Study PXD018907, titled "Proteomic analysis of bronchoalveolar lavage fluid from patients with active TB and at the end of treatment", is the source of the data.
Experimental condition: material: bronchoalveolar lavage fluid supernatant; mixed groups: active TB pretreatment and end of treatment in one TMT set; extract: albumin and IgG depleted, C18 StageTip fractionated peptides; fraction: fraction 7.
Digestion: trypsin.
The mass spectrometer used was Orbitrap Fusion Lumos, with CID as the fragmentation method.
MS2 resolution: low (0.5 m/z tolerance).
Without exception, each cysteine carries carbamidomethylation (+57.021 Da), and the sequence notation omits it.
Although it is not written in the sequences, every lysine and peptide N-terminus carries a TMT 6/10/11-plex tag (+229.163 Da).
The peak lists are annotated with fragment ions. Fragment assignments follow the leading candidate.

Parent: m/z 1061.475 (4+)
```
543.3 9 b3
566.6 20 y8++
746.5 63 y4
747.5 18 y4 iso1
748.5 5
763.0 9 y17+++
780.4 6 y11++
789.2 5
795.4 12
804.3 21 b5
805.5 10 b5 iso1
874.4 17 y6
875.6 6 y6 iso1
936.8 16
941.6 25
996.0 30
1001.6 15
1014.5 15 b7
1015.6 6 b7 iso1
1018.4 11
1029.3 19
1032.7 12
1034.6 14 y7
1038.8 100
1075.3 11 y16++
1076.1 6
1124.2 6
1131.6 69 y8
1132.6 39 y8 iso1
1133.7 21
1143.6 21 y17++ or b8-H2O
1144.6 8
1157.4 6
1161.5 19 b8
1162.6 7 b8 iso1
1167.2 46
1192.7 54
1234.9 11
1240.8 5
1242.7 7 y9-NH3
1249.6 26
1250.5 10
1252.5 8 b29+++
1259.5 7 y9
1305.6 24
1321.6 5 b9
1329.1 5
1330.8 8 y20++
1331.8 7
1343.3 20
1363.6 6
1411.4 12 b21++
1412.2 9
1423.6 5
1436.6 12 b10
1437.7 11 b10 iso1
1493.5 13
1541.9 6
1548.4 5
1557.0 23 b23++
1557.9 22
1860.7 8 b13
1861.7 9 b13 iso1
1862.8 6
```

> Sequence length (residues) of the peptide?
31 residues long.

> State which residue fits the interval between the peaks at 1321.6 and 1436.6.
The gap is 115.0, which matches aspartate (D), residue mass 115.0.

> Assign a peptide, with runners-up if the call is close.
TPDTCPLFCDFYNPHGGCEWHYQPCGAPCLK - high